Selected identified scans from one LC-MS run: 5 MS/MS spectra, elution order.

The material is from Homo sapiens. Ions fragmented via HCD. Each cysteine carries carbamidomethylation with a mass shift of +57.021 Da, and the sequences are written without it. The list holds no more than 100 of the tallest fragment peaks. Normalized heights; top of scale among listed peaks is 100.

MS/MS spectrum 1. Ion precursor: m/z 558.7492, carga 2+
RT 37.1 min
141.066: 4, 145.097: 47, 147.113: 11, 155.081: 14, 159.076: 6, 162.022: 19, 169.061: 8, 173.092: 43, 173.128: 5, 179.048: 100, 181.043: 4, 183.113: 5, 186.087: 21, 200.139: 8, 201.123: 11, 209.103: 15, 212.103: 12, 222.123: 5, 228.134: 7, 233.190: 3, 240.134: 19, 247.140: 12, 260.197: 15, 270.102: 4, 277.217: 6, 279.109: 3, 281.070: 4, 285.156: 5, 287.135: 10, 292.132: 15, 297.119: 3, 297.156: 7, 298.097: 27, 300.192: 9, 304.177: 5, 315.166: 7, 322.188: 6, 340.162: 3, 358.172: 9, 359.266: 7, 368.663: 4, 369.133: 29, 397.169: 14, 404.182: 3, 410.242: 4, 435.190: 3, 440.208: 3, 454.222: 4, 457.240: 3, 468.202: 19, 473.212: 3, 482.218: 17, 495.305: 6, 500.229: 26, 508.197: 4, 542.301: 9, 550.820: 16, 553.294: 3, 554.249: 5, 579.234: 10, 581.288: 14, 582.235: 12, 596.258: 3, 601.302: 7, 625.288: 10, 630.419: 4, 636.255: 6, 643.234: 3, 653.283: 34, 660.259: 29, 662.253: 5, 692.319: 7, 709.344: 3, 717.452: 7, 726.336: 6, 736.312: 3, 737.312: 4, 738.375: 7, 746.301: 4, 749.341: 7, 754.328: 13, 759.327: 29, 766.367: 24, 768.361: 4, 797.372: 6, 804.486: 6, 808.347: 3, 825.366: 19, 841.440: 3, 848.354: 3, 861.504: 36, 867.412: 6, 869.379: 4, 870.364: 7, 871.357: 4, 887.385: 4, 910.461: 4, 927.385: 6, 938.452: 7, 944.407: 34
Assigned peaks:
179.048,y1
145.097,a2
173.092,b2
944.407,y8
660.259,y5
759.327,y6
369.133,internal CHA
298.097,internal CH
500.229,y4
186.087,internal GQ
468.202,internal VCHA
825.366,b8
482.218,y4-18
292.132,y2
209.103,internal HA
155.081,b2-18
754.328,b7
212.103,b3-18
287.135,internal TGQ
358.172,b4
200.139,internal QV-28
870.364,y7-17
938.452,b9
228.134,internal QV
797.372,a8
927.385,y8-17
322.188,internal HAL
159.076,internal TG
726.336,a7
285.156,internal GQV
887.385,y7
141.066,internal TG-18
270.102,internal CH-28
910.461,a9
368.663,b7-18^2+
340.162,b4-18
736.312,b7-18
457.240,b5
808.347,b8-17
404.182,b8-18^2+
Assignment: ATGQVCHALC - almost certain, 99%
Modified residues: only the fixed ones; Formula: C44H73N15O15S2; Neutral mass: 1115.484 Da

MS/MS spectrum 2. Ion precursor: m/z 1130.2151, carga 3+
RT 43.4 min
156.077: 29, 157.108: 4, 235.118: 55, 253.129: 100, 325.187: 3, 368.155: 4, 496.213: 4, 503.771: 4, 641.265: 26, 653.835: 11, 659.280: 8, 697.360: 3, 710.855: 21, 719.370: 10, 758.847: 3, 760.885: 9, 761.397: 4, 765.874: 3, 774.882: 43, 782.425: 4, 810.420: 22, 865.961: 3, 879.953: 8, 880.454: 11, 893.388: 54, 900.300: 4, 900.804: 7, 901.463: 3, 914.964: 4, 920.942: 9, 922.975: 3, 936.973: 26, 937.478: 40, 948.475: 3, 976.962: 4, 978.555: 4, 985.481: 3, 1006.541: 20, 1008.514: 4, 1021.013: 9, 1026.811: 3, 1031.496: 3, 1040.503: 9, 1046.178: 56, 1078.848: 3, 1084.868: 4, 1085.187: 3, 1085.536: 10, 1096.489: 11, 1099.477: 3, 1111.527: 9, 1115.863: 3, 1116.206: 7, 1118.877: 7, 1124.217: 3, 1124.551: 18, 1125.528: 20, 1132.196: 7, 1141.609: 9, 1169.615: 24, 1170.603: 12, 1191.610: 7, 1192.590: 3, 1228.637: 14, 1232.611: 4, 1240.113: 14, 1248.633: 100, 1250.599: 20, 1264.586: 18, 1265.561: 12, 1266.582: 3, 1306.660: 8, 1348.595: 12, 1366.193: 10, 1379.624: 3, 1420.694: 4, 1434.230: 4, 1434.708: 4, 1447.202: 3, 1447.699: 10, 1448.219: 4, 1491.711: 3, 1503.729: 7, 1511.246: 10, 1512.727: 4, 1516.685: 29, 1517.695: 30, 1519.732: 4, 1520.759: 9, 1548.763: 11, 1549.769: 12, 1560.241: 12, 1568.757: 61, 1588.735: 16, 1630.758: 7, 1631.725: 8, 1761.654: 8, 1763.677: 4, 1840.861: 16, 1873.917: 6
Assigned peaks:
253.129,y2
1248.633,b23^2+
1568.757,b28^2+
235.118,y2-18
893.388,y7
774.882,b14^2+
937.478,b17^2+ isotope
1517.695,y13 isotope
156.077,y1
1516.685,y13
641.265,y5-18
936.973,b17^2+
1169.615,b11
810.420,b8
710.855,b13^2+
1006.541,b10
1124.551,precursor-17^3+
1840.861,y16
1240.113,b23-17^2+
1348.595,y11
1549.769,b14 isotope
1560.241,b28-17^2+
1548.763,b14
653.835,b12^2+
880.454,b16^2+ isotope
1511.246,b27^2+
920.942,y16^2+
1520.759,a14
1021.013,b19^2+
1141.609,a11
879.953,b16^2+
659.280,y5
1306.660,b12
368.155,y3
782.425,a8
1420.694,b13
503.771,b10^2+
496.213,y4
758.847,y13^2+
325.187,internal PLN
765.874,b14-18^2+
1124.217,precursor-18^3+
1447.202,b26^2+
Assignment: RPAGSVQNPVYHNQPLNPAPSRDPHYQDPH - almost certain, 99%
Modified residues: none; Formula: C148H218N48O45; Neutral mass: 3387.623 Da

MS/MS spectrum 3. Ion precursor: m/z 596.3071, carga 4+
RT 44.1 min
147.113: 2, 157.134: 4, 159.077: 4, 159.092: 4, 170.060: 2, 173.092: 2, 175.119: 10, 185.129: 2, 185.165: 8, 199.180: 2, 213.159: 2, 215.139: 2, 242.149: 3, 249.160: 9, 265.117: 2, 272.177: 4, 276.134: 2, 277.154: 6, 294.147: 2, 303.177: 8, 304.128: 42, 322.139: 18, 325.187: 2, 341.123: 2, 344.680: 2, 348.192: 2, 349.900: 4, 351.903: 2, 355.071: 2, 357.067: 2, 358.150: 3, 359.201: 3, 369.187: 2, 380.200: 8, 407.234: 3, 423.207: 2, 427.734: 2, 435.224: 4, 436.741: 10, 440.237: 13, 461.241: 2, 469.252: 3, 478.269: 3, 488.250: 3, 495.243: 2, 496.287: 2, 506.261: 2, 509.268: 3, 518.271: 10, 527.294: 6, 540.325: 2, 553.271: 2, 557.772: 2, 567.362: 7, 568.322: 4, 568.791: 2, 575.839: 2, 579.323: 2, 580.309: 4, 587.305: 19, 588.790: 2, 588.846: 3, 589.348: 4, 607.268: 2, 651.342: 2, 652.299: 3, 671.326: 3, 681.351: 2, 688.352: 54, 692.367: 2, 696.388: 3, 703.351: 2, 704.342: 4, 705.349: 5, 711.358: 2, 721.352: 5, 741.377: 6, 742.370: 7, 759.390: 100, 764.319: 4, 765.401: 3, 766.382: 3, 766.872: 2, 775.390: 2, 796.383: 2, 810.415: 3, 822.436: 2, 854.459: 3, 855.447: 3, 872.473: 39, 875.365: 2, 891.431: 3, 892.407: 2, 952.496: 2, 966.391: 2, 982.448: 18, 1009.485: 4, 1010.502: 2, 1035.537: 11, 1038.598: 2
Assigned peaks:
759.390,y6
688.352,y5
304.128,internal GTY-18
872.473,y7
587.305,y4
322.139,internal GTY
440.237,y3
1035.537,y8
175.119,y1
518.271,y8^2+
436.741,y7^2+
249.160,internal YL-28
303.177,y2
380.200,y6^2+
742.370,y6-17
741.377,y6-18
277.154,internal YL
435.224,internal GTYL
159.092,immonium W
159.077,internal GT
157.134,internal LA-28
509.268,y8-18^2+
855.447,y7-17
671.326,y5-17
854.459,y7-18
588.790,y10-17^2+
344.680,y5^2+
423.207,y3-17
568.791,y9^2+
185.129,internal LA
427.734,y7-18^2+
173.092,internal AT
265.117,internal TY
348.192,internal YLA
Assignment: [+42.0106]-ETYVRWSPKGTYLATFHQR - almost certain, 99%
Modified residues: acetylation on the N-terminus; Formula: C110H160N30O30; Neutral mass: 2381.199 Da

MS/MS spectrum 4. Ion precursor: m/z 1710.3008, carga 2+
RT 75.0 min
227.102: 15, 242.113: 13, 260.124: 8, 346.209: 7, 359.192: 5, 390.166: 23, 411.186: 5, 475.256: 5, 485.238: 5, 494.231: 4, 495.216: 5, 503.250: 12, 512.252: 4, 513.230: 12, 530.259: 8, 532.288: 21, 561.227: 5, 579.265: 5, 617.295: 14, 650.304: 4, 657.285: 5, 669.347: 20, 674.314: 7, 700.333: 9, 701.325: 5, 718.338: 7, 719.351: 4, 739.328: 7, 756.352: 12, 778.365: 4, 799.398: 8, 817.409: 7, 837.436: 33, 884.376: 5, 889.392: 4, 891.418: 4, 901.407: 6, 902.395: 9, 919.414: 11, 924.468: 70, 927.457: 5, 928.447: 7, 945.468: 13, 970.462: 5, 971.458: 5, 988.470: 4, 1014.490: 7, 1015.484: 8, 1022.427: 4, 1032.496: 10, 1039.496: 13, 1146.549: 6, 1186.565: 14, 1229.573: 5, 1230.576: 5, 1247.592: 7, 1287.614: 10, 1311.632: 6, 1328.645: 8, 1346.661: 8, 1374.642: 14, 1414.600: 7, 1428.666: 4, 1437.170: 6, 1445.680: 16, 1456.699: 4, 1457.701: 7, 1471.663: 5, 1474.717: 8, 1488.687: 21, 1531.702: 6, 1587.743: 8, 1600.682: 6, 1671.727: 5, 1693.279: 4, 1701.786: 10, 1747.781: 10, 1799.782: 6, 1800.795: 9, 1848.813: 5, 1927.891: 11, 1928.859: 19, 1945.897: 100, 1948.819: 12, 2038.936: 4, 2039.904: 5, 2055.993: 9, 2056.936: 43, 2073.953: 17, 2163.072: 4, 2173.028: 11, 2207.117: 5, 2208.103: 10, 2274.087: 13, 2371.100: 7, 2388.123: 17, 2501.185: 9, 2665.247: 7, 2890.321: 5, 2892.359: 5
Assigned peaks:
1945.897,y17
924.468,y8
2056.936,y18-17
837.436,y7
390.166,internal PEY
1488.687,y13
532.288,y4
669.347,y5
1928.859,y17-17
2073.953,y18
2388.123,y21
1445.680,y25^2+
227.102,internal PE
1374.642,y12
617.295,internal PEYLN
1186.565,y10
242.113,b3-18
1039.496,y9
503.250,internal PEYL
513.230,b6-17
756.352,b8
919.414,b9
2173.028,y19
1927.891,y17-18
1701.786,precursor-17^2+
1032.496,b10
1287.614,y11
1747.781,y15
2501.185,y22
902.395,b9-17
1587.743,y14
1474.717,b14
1328.645,b13-18
260.124,b3
530.259,b6
1015.484,b10-17
1346.661,b13
1247.592,b12
346.209,y3
2371.100,y21-17
1014.490,b10-18
718.338,internal PEYLNT
739.328,b8-17
1457.701,b14-17
1437.170,y25-17^2+
901.407,b9-18
1146.549,b11
1230.576,b12-17
1471.663,y13-17
359.192,b4
1229.573,b12-18
2890.321,y25
512.252,b6-18
1456.699,b14-18
891.418,a9
Assignment: STAVGNPEYLNTVQPTCVNSTFDSPAHWAQK - almost certain, 99%
Modified residues: only the fixed ones; Formula: C149H223N41O50S; Neutral mass: 3418.587 Da

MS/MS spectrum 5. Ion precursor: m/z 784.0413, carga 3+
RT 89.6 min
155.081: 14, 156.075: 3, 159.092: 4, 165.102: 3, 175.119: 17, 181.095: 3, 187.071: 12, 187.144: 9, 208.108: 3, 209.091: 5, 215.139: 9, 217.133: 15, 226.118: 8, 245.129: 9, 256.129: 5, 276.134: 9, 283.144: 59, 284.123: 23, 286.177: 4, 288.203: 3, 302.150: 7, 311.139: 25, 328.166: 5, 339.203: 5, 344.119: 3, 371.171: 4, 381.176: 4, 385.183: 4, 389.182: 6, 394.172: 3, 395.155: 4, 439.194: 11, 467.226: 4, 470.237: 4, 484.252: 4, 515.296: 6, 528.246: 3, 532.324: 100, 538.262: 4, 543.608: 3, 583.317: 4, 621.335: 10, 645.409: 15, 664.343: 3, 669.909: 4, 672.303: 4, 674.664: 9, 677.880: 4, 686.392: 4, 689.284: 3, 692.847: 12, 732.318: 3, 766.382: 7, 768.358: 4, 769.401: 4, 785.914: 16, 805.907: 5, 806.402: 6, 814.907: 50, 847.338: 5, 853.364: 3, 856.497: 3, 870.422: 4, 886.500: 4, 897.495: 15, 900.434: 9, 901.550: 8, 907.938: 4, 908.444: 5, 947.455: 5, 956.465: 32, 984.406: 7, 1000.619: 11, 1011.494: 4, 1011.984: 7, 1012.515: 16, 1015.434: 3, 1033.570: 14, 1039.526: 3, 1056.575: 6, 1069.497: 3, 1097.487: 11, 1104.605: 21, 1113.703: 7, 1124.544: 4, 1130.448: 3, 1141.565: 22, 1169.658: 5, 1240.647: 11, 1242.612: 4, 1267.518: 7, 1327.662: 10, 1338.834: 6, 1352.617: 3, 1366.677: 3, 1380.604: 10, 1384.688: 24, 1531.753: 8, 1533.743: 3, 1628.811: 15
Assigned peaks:
532.324,y4
283.144,a2
814.907,y14^2+
956.465,y17^2+
311.139,b2
1384.688,y12
284.123,internal PGE
1141.565,y9
175.119,y1
1012.515,y8
217.133,internal PF-28
897.495,y7
1628.811,y14
645.409,y5
155.081,internal PG
692.847,y12^2+
187.071,internal GE
439.194,b3
1327.662,y11
276.134,internal FQ
245.129,internal PF
226.118,internal QP
1531.753,y13
1011.984,y18-17^2+
766.382,y13^2+
302.150,internal PFG
806.402,y14-18^2+ isotope
515.296,y4-17
389.182,internal PFGS
908.444,y16^2+ isotope
805.907,y14-18^2+
947.455,y17-18^2+
870.422,y15-18^2+
1124.544,y9-17
907.938,y16^2+
381.176,internal PGEP
1011.494,y18-18^2+
288.203,y2
853.364,b15^2+
528.246,internal PGEPF
1366.677,y12-18
Assignment: YFQPGEPFGSVEDDHIPFLR - almost certain, 99%
Modified residues: none; Formula: C110H152N26O32; Neutral mass: 2349.102 Da